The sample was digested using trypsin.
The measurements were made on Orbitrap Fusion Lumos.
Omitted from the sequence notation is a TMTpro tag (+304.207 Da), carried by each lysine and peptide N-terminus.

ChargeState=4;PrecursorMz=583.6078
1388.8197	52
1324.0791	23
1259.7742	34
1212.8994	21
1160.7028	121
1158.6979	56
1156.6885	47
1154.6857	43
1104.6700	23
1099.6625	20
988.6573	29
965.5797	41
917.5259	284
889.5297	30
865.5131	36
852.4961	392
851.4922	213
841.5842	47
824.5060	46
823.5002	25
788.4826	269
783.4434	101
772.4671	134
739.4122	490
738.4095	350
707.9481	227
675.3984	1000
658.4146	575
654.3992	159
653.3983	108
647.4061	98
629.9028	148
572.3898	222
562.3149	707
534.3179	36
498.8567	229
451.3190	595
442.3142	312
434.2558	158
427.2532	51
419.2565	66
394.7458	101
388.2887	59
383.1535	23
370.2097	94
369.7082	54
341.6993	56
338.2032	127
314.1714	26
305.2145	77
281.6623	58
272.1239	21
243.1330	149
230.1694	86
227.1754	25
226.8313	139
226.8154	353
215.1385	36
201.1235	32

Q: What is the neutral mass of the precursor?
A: 2330.402 Da, which is the difference m/z − 1.00728 multiplied by 4.

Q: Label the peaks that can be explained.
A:
- y1, 451.3190
- y2^2, 442.3142
- y3^2, 498.8567
- y4^2, 572.3898
- y5^2, 629.9028
- y6^2, 658.4146
- y7^2, 707.9481
- y8^2, 772.4671
- b1, 434.2558
- b2, 562.3149
- b3, 675.3984
- b4, 788.4826
- b5, 917.5259
- a2, 534.3179
- a3, 647.4061
- a5, 889.5297
- internal LE-CO, 215.1385
- internal LL, 227.1754
- internal LE, 243.1330
- internal VGD, 272.1239
- cleaved tag, 305.2145

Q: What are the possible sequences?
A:
1. EQLLEVGDFLKK	0.99